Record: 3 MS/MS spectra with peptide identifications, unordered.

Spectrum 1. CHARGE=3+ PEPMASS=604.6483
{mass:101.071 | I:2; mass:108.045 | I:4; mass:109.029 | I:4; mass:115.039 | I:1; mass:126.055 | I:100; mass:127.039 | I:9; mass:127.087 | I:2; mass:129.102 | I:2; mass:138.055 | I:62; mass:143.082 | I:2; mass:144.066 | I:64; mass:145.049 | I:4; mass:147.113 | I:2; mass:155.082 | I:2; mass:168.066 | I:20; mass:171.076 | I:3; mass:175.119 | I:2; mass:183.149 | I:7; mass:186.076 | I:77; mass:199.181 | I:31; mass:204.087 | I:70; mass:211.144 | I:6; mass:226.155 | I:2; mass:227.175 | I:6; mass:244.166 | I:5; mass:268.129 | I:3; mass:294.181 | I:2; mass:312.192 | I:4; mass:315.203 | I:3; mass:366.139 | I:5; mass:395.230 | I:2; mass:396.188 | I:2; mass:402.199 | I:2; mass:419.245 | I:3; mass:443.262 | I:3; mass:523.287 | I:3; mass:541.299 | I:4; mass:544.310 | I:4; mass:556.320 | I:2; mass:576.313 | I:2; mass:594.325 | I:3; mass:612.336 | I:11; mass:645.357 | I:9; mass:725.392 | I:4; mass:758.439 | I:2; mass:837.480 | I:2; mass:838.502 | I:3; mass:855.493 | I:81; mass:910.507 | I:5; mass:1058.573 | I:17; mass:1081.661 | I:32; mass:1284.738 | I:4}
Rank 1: LIPLTTQAPK and O-linked sugar of composition HexNAc2Hex2 (+730.264 Da), position not fixed by the fragments
ID confidence: fairly high
Next best: none
Ions assigned: 101.071 -> immonium Q | 129.102 -> y1-H2O+ | 138.055 -> ox HexNAc fragment | 144.066 -> ox HexNAc fragment | 147.113 -> y1+ | 168.066 -> ox HexNAc-2H2O | 183.149 -> int. IP-CO | 186.076 -> ox HexNAc-H2O | 199.181 -> a2+ | 204.087 -> ox HexNAc | 211.144 -> int. IP | 226.155 -> y2-H2O+ | 227.175 -> b2+ | 244.166 -> y2+ | 294.181 -> int. PLT-H2O | 312.192 -> int. PLT | 315.203 -> y3+ | 366.139 -> ox HexHexNAc | 402.199 -> int. TTQA | 419.245 -> y8-H2O++ | 443.262 -> y4+ | 541.299 -> int. PLTTQ | 544.310 -> y5+ | 612.336 -> int. PLTTQA | 645.357 -> y6+ | 758.439 -> y7+ | 837.480 -> y8-H2O+ | 838.502 -> b8+ | 855.493 -> y8+ | 1081.661 -> Y0+ | 1284.738 -> Y1+

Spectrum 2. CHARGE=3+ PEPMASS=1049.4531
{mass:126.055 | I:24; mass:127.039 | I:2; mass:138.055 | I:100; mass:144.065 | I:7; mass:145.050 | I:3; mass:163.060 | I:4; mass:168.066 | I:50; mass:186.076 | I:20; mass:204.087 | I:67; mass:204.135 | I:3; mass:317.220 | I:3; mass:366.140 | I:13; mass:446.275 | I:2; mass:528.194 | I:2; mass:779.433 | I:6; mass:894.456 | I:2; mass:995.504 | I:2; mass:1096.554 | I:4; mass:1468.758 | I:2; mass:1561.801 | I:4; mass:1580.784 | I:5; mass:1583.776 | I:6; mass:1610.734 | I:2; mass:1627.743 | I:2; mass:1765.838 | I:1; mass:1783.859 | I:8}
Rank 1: EAGNITTDGYEILGK, glycosylated (about 1566 Da of glycan, composition uncertain)
ID confidence: fairly high
Next best: none
Ions assigned: 138.055 -> ox HexNAc fragment | 144.065 -> ox HexNAc fragment | 168.066 -> ox HexNAc-2H2O | 186.076 -> ox HexNAc-H2O | 204.087 -> ox HexNAc | 204.135 -> y2+ | 317.220 -> y3+ | 366.140 -> ox HexHexNAc | 528.194 -> ox Hex2HexNAc | 779.433 -> y7+ | 894.456 -> y8+ | 995.504 -> y9+ | 1096.554 -> y10+ | 1580.784 -> Y0+ | 1783.859 -> Y1+

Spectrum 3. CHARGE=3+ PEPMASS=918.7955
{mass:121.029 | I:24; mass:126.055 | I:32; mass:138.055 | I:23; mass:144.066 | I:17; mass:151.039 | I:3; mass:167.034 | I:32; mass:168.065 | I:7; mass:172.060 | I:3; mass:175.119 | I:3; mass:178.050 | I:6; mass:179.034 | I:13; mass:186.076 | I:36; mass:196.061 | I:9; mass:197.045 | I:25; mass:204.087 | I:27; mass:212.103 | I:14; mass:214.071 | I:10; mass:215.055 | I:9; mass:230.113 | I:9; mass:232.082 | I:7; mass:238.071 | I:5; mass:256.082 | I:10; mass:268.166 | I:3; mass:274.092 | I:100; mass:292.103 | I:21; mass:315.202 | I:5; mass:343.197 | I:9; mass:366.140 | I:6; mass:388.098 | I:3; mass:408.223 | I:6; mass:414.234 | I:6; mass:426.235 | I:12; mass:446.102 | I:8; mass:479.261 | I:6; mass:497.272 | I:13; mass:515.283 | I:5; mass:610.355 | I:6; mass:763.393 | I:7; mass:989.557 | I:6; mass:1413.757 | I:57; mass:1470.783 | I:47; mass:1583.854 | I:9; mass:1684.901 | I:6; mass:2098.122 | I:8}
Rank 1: ASALATIGPPTELITSEVTAR and O-linked sugar of composition HexNAc1Hex1NeuAc1 (+656.228 Da), position not fixed by the fragments
ID confidence: fairly high
Next best: none
Ions assigned: 138.055 -> ox HexNAc fragment | 144.066 -> ox HexNAc fragment | 168.065 -> ox HexNAc-2H2O | 175.119 -> y1+ | 186.076 -> ox HexNAc-H2O | 204.087 -> ox HexNAc | 212.103 -> b3-H2O+ | 230.113 -> b3+ | 268.166 -> int. IGP | 274.092 -> ox NeuAc-H2O | 292.103 -> ox NeuAc | 315.202 -> a4+ | 343.197 -> b4+ | 366.140 -> ox HexHexNAc | 414.234 -> b5+ | 497.272 -> b6-H2O+ | 515.283 -> b6+ | 610.355 -> b7-H2O+ | 763.393 -> y7+ | 989.557 -> y9+ | 1413.757 -> y13+ | 1470.783 -> y14+ | 1583.854 -> y15+ | 1684.901 -> y16+ | 2098.122 -> Y0+

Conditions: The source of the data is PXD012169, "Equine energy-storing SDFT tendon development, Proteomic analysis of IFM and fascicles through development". Organism(s): Equus caballus. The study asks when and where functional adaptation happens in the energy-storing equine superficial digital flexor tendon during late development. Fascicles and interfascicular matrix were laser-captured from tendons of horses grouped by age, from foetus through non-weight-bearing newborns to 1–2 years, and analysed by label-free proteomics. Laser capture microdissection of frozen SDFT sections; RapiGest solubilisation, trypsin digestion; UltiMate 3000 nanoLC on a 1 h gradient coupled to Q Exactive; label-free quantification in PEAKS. For digestion, trypsin was used. MS instrument: Q Exactive.